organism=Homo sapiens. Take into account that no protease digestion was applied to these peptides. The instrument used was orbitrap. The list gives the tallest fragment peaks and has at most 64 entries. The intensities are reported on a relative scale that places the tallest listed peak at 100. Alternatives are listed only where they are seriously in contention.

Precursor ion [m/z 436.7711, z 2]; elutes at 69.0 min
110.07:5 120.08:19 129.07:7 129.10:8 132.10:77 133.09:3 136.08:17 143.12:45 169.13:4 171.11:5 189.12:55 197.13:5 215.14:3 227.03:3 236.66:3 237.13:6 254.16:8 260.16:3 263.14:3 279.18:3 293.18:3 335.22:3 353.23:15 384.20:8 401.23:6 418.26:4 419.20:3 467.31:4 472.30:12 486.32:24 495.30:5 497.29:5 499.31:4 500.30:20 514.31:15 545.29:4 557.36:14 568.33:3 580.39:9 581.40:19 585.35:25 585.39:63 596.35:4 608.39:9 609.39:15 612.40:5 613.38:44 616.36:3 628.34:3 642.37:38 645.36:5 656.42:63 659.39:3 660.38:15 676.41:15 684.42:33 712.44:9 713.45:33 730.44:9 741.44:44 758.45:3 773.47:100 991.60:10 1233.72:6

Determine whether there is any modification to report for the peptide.
No, there is none to report.

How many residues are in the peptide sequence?
Peptide length = 8 residues.

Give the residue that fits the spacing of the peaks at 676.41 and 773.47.
The match is proline (P): gap 97.06, residue mass 97.05.

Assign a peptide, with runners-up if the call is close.
1. VPRFLAGL - 99%

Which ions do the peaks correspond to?
120.08 F immonium
129.07 internal-AG
132.10 y1
169.13 a2
171.11 y2-H2O
189.12 y2
197.13 b2
254.16 internal-PR
260.16 y3
335.22 b3-H2O
353.23 b3
401.23 internal-PRF
472.30 a4
500.30 b4
514.31 internal-PRFL
585.35 internal-PRFLA
585.39 a5
596.35 b5-NH3
613.38 b5
642.37 internal-PRFLAG
656.42 a6
659.39 y6-NH3
676.41 y6
684.42 b6
713.45 a7
741.44 b7
773.47 y7